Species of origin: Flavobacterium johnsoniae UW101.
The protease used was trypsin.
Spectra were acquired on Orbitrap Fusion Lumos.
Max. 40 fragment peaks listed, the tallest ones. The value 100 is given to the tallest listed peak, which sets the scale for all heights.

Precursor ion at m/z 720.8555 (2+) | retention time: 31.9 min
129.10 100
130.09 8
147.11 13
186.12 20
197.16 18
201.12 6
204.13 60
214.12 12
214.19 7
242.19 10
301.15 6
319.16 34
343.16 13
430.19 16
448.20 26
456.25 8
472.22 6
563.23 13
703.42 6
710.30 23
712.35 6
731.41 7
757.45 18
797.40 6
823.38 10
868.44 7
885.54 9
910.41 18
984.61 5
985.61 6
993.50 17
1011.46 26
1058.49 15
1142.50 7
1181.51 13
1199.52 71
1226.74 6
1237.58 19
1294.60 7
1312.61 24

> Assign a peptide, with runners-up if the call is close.
KIGMTSIFDEN[+0.9840]GK
Probability correct: 0.99

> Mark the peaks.
147.11 (y1 +K) | 204.13 (y2 +G) | 319.16 (y3 +N[+0.9840]) | 448.20 (y4 +E) | 563.23 (y5 +D) | 710.30 (y6 +F) | 823.38 (y7 +I) | 910.41 (y8 +S) | 1011.46 (y9 +T) | 1142.50 (y10 +M) | 1199.52 (y11 +G) | 1312.61 (y12 +I) | 242.19 (b2 +KI) | 731.41 (b7) | 993.50 (b9 +FD) | 1237.58 (b11 +EN[+0.9840]) | 1294.60 (b12 +G) | 129.10 (y1-H2O) | 130.09 (y1-NH3) | 186.12 (y2-H2O) | 430.19 (y4-H2O) | 1181.51 (y11-H2O) | 301.15 (b6-NH3²⁺) | 214.19 (a2) | 703.42 (a7) | 712.35 (precursor-NH3²⁺) | 201.12 (int SI)

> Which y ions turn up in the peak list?
y1, y2, y3, y4, y5, y6, y7, y8, y9, y10, y11 and y12.

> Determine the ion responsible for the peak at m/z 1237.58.
m/z 1237.58 corresponds to b11, i.e. the first 11 residues (KIGMTSIFDEN), charge 1+.